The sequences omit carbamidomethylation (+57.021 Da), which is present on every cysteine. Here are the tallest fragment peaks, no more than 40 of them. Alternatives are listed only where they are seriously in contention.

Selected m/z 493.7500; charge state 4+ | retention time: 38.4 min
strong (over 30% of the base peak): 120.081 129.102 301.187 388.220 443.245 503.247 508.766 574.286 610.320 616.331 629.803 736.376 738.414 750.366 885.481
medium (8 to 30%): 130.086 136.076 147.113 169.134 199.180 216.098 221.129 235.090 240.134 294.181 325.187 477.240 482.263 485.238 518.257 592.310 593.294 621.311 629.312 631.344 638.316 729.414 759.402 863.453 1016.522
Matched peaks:
147.113,y1 +K
294.181,y2 +F
482.263,y4 +ST
610.320,y5 +Q
738.414,y6 +K
885.481,y7 +F
443.245,y7(2+)
1016.522,y8 +M
508.766,y8(2+)
574.286,y9(2+) +M
638.316,y10(2+) +Q
736.376,y12(2+) +PV
129.102,y1-18
130.086,y1-17
592.310,y5-18
593.294,y5-17
629.312,y10-18(2+)
629.803,y10-17(2+)
216.098,a2
325.187,int. PVQ
120.081,immonium F
Putative peptide: NEEKPVQMMFKQSTFK (firm)
Theoretical neutral mass: 1970.9594 Da
Mass error: +5.8 ppm
Matched intensity: 57%
Bond coverage: 10 of 15
Protein: Serpin B6 (SERPINB6, P35237)
Protein positions: 192-207
Organism: Homo sapiens
Measured neutral mass: 1970.971 Da

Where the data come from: Source species: Homo sapiens. Proteins were subjected to digestion with trypsin. Acquired with HCD fragmentation.